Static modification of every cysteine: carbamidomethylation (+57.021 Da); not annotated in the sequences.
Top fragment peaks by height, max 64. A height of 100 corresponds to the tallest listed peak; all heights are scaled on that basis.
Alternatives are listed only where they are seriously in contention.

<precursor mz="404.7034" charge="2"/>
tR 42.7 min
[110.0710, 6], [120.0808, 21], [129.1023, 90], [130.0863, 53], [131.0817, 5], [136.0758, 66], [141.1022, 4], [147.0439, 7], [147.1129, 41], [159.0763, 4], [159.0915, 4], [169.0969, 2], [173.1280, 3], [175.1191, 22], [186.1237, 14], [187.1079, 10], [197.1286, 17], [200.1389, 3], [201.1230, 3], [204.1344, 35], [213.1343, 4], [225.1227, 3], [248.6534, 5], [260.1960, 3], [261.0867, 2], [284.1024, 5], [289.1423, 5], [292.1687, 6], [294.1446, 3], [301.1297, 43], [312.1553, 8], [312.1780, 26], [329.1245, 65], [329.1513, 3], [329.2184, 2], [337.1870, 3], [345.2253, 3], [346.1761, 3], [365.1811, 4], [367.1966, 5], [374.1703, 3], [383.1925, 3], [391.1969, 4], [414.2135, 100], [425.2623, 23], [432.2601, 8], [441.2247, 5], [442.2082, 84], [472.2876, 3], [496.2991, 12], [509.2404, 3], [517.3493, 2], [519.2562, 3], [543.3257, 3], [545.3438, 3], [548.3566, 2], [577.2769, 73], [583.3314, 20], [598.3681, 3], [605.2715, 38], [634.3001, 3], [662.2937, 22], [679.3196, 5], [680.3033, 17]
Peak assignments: 147.11 -> y1 +K, 204.13 -> y2 +G, 605.27 -> b5, 662.29 -> b6 +G, 129.10 -> y1-H2O, 130.09 -> y1-NH3, 186.12 -> y2-H2O, 187.11 -> y2-NH3, 577.28 -> a5, 634.30 -> a6, 136.08 -> imm. Y
Possible sequences:
* (+43.01)-MGYIPGK - 30%
Precursor neutral mass: 807.392 Da

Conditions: The specimen is from Homo sapiens. The peptides result from digestion with trypsin. Fragmentation was carried out by HCD.